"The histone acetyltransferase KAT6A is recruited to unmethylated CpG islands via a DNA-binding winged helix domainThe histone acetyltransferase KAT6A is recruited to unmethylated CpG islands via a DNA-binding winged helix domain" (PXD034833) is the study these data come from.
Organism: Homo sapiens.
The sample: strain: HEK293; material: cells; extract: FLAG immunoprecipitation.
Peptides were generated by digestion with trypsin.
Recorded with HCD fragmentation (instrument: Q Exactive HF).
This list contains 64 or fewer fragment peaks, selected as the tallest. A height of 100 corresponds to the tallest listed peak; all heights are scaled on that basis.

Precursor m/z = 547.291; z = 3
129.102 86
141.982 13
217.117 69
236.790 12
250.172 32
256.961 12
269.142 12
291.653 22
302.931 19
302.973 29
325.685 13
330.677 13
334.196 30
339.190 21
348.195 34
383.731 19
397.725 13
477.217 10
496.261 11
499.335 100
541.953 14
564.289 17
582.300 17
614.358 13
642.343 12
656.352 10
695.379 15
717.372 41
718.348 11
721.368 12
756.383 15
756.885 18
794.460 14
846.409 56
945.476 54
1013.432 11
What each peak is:
* 129.102 = y1-H2O
* 250.172 = y4 2+
* 291.653 = b6 2+
* 339.190 = b7-H2O 2+
* 348.195 = b7 2+
* 397.725 = b8 2+
* 499.335 = y4
* 564.289 = b6-H2O
* 582.300 = b6
* 614.358 = y5
* 695.379 = b7
* 717.372 = y6
* 756.383 = y14 2+
* 756.885 = y14 2+ iso1
* 794.460 = b8
* 846.409 = y7
* 945.476 = y8
Putative peptide: KASAHSIVECDPVRK (confidence 99%)
Calculated monoisotopic mass: 1638.8512 Da; Bonds covered: 7 of 14; Protein match: Kinesin-like protein KIF11 (KIF11, P52732); Protein positions: 34-48; Organism: Homo sapiens; Observed mass: 1638.851 Da; Order taken from the database: A2-S6, P12-K15